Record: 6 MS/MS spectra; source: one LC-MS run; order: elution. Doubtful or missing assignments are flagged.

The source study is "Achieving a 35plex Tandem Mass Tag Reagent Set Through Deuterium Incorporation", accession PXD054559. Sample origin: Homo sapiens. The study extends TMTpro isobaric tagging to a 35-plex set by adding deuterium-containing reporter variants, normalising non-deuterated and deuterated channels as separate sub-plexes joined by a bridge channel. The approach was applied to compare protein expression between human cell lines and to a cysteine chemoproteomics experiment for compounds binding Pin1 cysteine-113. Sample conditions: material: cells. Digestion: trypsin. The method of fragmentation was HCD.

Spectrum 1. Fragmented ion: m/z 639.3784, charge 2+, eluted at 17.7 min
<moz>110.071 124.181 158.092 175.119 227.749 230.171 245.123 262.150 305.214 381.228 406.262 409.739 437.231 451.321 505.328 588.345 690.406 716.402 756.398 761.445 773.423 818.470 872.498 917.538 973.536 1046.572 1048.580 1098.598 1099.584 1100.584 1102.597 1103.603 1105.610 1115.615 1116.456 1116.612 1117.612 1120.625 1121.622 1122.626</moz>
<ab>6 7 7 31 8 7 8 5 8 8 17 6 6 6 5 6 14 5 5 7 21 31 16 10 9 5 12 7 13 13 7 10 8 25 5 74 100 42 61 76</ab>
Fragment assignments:
158.092  y1-NH3
175.119  y1
245.123  y2-NH3
262.150  y2
305.214  intact tag
406.262  b1
505.328  b2
588.345  y6
690.406  b5
716.402  y8
756.398  y9-NH3
761.445  b6
773.423  y9
818.470  b7
872.498  y10
917.538  b8
Assignment: [TMTpro]-TVGGAAGVVSR, high, 99%

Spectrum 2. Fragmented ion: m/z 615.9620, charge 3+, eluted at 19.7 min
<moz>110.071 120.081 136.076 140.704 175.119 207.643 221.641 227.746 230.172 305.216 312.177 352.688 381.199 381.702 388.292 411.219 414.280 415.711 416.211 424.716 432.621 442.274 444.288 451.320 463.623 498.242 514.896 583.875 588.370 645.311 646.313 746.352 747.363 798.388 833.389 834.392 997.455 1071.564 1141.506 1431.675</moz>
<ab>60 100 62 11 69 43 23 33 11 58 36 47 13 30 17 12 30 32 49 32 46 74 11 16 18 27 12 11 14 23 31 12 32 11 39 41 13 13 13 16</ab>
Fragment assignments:
110.071  Imm-H
120.081  Imm-F
136.076  Imm-Y
175.119  y1
221.641  b1++
305.216  intact tag
312.177  y2
352.688  b3++
381.199  b4++
381.702  b4++ 13C
414.280  a1
415.711  b5-H2O++
416.211  b5-H2O++ 13C
424.716  b5++
442.274  b1
498.242  y4
645.311  y5
646.313  y5 13C
746.352  y6
833.389  y7
834.392  y7 13C
Assignment: [TMTpro]-HFDGSYSTFGEHR isolated at M+2, high, 99%

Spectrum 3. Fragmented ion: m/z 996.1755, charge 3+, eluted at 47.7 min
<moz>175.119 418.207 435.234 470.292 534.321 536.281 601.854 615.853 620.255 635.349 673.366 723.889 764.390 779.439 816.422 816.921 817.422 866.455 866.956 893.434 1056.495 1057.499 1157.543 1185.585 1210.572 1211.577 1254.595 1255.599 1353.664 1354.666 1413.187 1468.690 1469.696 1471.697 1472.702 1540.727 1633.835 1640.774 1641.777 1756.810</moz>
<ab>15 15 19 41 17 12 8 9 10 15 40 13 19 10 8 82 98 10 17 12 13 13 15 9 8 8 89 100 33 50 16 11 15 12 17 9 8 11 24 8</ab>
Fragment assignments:
175.119  y1
418.207  y3-NH3
435.234  y3
470.292  b3++
534.321  b4++
536.281  y4
615.853  b5++
620.255  int(PTYEE)
635.349  y5
673.366  b6++
723.889  b7++
764.390  y6
816.921  b9++
817.422  b9++ 13C
866.455  b10++
866.956  b10++ 13C
893.434  y7
1056.495  y8
1057.499  y8 13C
1157.543  y9
1254.595  y10
1255.599  y10 13C
1353.664  y11
1354.666  y11 13C
1468.690  y12
1469.696  y12 13C
1640.774  y14
1641.777  y14 13C
Assignment: [TMTpro]-K[TMTpro]SDQYDTADVPTYEEVTPYR isolated at M+1, high, 99%

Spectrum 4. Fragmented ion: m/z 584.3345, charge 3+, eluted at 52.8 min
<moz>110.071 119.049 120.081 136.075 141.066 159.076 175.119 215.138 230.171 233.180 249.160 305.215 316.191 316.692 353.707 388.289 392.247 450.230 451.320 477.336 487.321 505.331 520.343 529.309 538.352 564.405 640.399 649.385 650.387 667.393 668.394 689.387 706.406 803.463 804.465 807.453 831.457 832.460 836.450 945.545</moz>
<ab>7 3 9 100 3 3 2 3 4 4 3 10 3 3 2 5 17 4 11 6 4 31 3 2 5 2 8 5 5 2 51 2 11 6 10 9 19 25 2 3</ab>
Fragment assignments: nothing assigned
Assignment: not identified

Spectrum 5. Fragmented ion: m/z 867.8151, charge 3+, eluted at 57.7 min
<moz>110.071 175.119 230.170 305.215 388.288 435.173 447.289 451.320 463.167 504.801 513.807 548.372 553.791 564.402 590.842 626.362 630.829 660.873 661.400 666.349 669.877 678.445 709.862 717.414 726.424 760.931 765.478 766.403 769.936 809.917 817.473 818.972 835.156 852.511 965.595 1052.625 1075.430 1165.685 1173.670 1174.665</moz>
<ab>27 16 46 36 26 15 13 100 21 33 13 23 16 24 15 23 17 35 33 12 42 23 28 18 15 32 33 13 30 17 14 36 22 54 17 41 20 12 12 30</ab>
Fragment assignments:
305.215  intact tag
447.289  b3-H3PO4++
451.320  y1
504.801  b4-H3PO4++
553.791  b4++
564.402  y2
590.842  b6-H3PO4++
626.362  b7-H3PO4++
630.829  b6-H2O++
666.349  b7-H2O++
669.877  b8-H3PO4++
678.445  y3
709.862  b8-H2O++
726.424  b9-H3PO4++
765.478  y4
766.403  b9-H2O++
769.936  b10-H3PO4++
809.917  b10-H2O++
835.156  prec-H3PO4+++
852.511  y5
965.595  y6
1052.625  y7
Assignment: [TMTpro]-S[Phospho]K[TMTpro]SDATASISLSSNLK[TMTpro], medium, 65% or [TMTpro]-SK[TMTpro]S[Phospho]DATASISLSSNLK[TMTpro], very low, 35%
The fragments leave the site open.

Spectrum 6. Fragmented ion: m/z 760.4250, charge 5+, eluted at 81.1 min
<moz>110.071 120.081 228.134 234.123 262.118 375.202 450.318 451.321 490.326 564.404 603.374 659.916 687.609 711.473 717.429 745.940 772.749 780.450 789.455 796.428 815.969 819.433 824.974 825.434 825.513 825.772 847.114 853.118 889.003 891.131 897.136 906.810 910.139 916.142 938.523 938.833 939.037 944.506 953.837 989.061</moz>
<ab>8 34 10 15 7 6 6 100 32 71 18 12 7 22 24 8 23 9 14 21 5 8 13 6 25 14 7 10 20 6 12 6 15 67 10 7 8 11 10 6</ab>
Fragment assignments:
110.071  Imm-H
120.081  Imm-F
228.134  int(QV)
234.123  int(NF-CO)
262.118  int(NF)
375.202  int(INF)
451.321  y1
490.326  b3++
564.404  y2
603.374  b5++
659.916  b6++
711.473  y3
717.429  b7++
745.940  b8++
772.749  b16+++
780.450  b9-H2O++
789.455  b9++
796.428  b17+++
815.969  b10-H2O++
824.974  b10++
825.434  b18+++
825.513  y4
825.772  b18+++ 13C
889.003  b11++
897.136  b20+++
916.142  b21+++
953.837  b22+++
989.061  b13++
Assignment: [TMTpro]-K[TMTpro]IEPELDGSAQVTSHDASTNGLINFIK[TMTpro] isolated at M+1, fairly high, 90% or [TMTpro]-K[TMTpro]IEPELDGSAQVTSHDASTN[Deamidated]GLINFIK[TMTpro], very low, 5%
Either deamidation, or the instrument picked a heavier isotope.